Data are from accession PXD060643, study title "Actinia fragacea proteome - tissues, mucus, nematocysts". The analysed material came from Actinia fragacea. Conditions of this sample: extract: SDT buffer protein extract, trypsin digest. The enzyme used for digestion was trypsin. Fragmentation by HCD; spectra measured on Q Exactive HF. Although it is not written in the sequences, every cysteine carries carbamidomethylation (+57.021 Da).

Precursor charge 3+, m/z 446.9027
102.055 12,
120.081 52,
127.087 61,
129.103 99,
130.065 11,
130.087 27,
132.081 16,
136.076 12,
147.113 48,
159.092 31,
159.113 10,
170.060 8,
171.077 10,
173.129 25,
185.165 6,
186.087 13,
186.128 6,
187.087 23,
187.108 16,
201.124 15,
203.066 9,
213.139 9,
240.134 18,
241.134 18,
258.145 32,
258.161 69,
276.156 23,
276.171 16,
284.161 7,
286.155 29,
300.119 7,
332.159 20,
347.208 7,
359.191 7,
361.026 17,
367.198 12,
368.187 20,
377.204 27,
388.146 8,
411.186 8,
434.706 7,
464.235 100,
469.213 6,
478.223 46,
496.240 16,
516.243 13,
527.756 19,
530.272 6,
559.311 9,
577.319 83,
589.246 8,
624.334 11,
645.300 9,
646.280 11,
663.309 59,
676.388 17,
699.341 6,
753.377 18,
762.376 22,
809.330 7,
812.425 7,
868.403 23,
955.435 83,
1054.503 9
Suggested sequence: FKANSDVLSTEK (very strong, 99%)
Mods: none | Elemental formula: C58H95N15O21 | Calculated monoisotopic mass: 1337.6827 Da | Error: +2.7 ppm | From protein: Rootletin-like isoform X1 (LOC116290534, A0A6P8HCS5) | Order not fixed by the main ion series: F1-K2, N4-D6
Marked peaks: y1 = 147.113; y2 = 276.156; y3 = 377.204; y4 = 464.235; y5 = 577.319; y6 = 676.388; b2 = 276.171; b3 = 347.208; b6 = 663.309; b6^2+ = 332.159; b7 = 762.376; y1-H2O = 129.103; y1-NH3 = 130.087; y2-H2O = 258.145; y3-H2O = 359.191; y5-H2O = 559.311; b2-H2O = 258.161; b5-H2O = 530.272; b6-H2O = 645.300; b6-NH3 = 646.280; int. LS-CO = 173.129; int. AN = 186.087; int. LS = 201.124; int. SD = 203.066; int. ANSD = 388.146; imm. E = 102.055; imm. F = 120.081